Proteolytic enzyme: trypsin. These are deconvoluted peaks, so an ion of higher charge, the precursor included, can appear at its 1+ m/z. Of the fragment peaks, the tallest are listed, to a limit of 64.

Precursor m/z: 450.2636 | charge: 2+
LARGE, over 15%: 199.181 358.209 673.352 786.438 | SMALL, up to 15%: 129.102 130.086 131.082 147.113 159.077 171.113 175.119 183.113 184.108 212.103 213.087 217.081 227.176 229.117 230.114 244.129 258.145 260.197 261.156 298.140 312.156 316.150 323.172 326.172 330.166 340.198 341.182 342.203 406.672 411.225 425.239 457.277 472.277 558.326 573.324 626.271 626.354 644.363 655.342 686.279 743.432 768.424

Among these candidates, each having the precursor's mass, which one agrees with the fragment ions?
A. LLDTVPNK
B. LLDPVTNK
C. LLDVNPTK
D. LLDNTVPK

Best fit: A

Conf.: 0.99
Matched peaks:
| m/z | ion |
|---|---|
| 129.102 | y1-H2O |
| 130.086 | y1-NH3 |
| 147.113 | y1 |
| 184.108 | int PN-CO |
| 199.181 | a2 |
| 212.103 | int PN |
| 217.081 | int DT |
| 227.176 | b2 |
| 229.117 | int LD |
| 244.129 | y2-NH3 |
| 261.156 | y2 |
| 298.140 | int DTV-H2O |
| 312.156 | int LDT-H2O |
| 316.150 | int DTV |
| 330.166 | int LDT |
| 340.198 | y3-H2O |
| 341.182 | y3-NH3 |
| 342.203 | b3 |
| 358.209 | y3 |
| 425.239 | b4-H2O |
| 457.277 | y4 |
| 558.326 | y5 |
| 655.342 | y6-H2O |
| 673.352 | y6 |
| 768.424 | y7-H2O |
| 786.438 | y7 |